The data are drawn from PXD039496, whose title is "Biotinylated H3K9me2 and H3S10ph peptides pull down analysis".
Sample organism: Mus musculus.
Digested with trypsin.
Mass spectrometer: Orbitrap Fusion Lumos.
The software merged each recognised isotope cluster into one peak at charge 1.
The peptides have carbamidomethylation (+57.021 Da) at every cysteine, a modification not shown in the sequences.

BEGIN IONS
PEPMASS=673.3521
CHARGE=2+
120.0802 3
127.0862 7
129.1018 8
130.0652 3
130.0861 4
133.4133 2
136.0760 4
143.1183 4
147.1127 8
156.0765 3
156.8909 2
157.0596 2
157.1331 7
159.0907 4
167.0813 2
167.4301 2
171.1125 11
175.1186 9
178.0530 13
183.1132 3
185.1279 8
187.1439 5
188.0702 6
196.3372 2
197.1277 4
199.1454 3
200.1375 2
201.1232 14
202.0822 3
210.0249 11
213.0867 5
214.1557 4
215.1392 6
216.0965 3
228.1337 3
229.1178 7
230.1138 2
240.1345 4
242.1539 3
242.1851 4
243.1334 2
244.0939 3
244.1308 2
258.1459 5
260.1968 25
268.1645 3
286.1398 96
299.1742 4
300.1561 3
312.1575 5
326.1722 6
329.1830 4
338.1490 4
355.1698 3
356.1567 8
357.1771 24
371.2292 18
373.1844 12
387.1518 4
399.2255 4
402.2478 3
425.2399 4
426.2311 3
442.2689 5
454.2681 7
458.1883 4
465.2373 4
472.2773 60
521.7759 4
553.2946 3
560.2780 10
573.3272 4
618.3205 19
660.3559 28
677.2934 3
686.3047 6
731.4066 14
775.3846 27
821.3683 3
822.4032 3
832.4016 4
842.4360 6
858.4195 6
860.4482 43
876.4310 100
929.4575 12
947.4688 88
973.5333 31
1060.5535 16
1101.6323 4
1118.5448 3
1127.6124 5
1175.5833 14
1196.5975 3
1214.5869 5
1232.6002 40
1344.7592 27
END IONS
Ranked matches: {"IGDLATDSTPDLK": "90%"}
Precursor error: +9.2 ppm
Cleavages seen: 11 of 12
From protein: Nucleolar protein 14 (Nop14, Q8R3N1)
Protein's organism: Mus musculus
Order not shown by the fragments: P10-D11
Ion assignments: 129.10 -> y1-H2O+; 130.09 -> y1-NH3+; 143.12 -> a2+; 147.11 -> y1+; 157.13 -> int. LA-CO; 171.11 -> b2+; 185.13 -> int. LA; 201.12 -> int. DL-CO; 213.09 -> int. PD; 229.12 -> int. DL; 242.19 -> y2-H2O+; 258.15 -> a3+; 260.20 -> y2+; 286.14 -> b3+; 300.16 -> int. DLA; 326.17 -> int. PDL; 357.18 -> int. GDLA; 371.23 -> a4+; 399.23 -> b4+; 454.27 -> y4-H2O+; 465.24 -> y9-H2O++; 472.28 -> y4+; 521.78 -> y10-H2O++; 553.29 -> b6-H2O+; 573.33 -> y5+; 660.36 -> y6+; 775.38 -> y7+; 858.42 -> y8-H2O+; 876.43 -> y8+; 929.46 -> y9-H2O+; 947.47 -> y9+; 1060.55 -> y10+; 1175.58 -> y11+; 1214.59 -> y12-H2O+; 1232.60 -> y12+